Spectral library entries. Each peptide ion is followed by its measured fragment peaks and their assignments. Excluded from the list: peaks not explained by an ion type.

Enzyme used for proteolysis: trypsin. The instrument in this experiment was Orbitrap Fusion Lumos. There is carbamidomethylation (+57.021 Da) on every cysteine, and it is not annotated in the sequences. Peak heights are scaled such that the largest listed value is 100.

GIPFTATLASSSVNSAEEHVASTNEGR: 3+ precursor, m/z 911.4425
110.071	9 H immonium
143.118	17 a_2+
217.133	55 PF-CO internal
232.140	20 y_2+
245.128	37 PF internal
268.165	11 b_3+
328.164	35 PFT-H2O internal
346.175	38 PFT internal
417.210	12 y_8++
475.224	11 y_4+
518.260	9 PFTAT internal
576.271	16 y_5+
663.302	36 y_6+
734.341	100 y_7+
833.410	50 y_8+
970.464	53 y_9+
1099.503	43 y_10+
1228.565	14 y_11+
1299.593	23 y_12+
1386.625	9 y_13+
1483.646	16 y_14-NH3+
1500.666	60 y_14+
1686.775	14 y_16+
1860.831	47 y_18+
1914.853	14 y_19-NH3+
1931.859	62 y_19+
2044.949	22 y_20+
Assignment confidence: secure

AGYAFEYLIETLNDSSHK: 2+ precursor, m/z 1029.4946
110.071	12 H immonium
120.081	16 F immonium
136.076	72 Y immonium
191.117	12 AF-CO internal
219.113	17 AF internal
266.162	12 y_2-H2O+
277.118	21 FE internal
284.170	22 y_2+
292.128	69 b_3+
335.171	21 a_4+
348.155	14 AFE internal
363.166	32 b_4+
371.203	9 y_3+
440.178	21 FEY internal
458.236	39 y_4+
573.263	18 y_5+
611.280	8 a_6+
639.276	17 b_6+
687.302	37 y_6+
800.393	26 y_7+
802.342	9 b_7+
901.434	60 y_8+
915.420	10 b_8+
1012.464	32 y_9-H2O+
1125.555	17 y_10-H2O+
1143.564	100 y_10+
1256.644	66 y_11+
1419.707	61 y_12+
1530.735	11 y_13-H2O+
1548.760	26 y_13+
1695.800	14 y_14+
Assignment confidence: secure

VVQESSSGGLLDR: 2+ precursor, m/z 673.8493
101.071	19 Q immonium
171.149	52 a_2+
175.119	26 y_1+
199.144	22 b_2+
228.134	13 VQ internal
230.113	8 QE-CO internal
240.097	7 QE-H2O internal
258.108	18 QE internal
290.145	8 y_2+
327.202	18 b_3+
345.140	5 QES internal
357.176	4 VQE internal
386.201	3 y_3-NH3+
403.230	11 y_3+
456.244	5 b_4+
516.312	4 y_4+
573.335	11 y_5+
630.357	38 y_6+
699.377	6 y_7-H2O+
717.388	40 y_7+
786.411	4 y_8-H2O+
804.419	48 y_8+
873.442	5 y_9-H2O+
891.451	100 y_9+
1002.487	14 y_10-H2O+
1020.493	91 y_10+
1130.541	77 y_11-H2O+
1131.527	25 y_11-NH3+
1148.551	56 y_11+
Assignment confidence: secure